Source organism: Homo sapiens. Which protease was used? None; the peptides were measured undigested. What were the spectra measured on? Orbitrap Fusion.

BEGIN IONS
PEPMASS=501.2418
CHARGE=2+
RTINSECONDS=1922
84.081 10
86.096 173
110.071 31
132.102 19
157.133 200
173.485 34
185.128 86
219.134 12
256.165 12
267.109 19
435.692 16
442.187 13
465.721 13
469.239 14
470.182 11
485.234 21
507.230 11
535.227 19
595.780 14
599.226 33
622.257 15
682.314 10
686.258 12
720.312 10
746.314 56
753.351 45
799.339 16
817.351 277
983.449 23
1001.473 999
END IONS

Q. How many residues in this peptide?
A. The peptide has 9 residues.

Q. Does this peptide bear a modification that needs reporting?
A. Yes. To be listed: oxidation on M5.

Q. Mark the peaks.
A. y1 = 132.102 | y2 = 219.134 | y4 = 485.234 | y6 = 746.314 | y7 = 817.351 | y8 2+ = 465.721 | b2 = 185.128 | b3 = 256.165 | b8 2+ = 435.692 | y6-CH4SO = 682.314 | y7-CH4SO = 753.351 | y7-H2O = 799.339 | a2 = 157.133 | parent-CH4SO 2+ = 469.239 | parent = 1001.473 | int. HE = 267.109 | int. ANM(+15.99)H = 470.182 | immonium L/I = 86.096 | immonium H = 110.071

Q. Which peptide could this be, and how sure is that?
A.
- ALANM(+15.99)HESL: near certain

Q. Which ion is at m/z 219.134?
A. The identity of the m/z 219.134 peak is y2: the last 2 residues (SL), charge 1+.

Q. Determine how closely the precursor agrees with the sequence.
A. The error is +4.3 ppm relative to the theoretical m/z of 501.2397.

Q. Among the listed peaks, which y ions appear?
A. y1, y2, y4, y6, y7 and y8.

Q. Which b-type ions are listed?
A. b2, b3 and b8.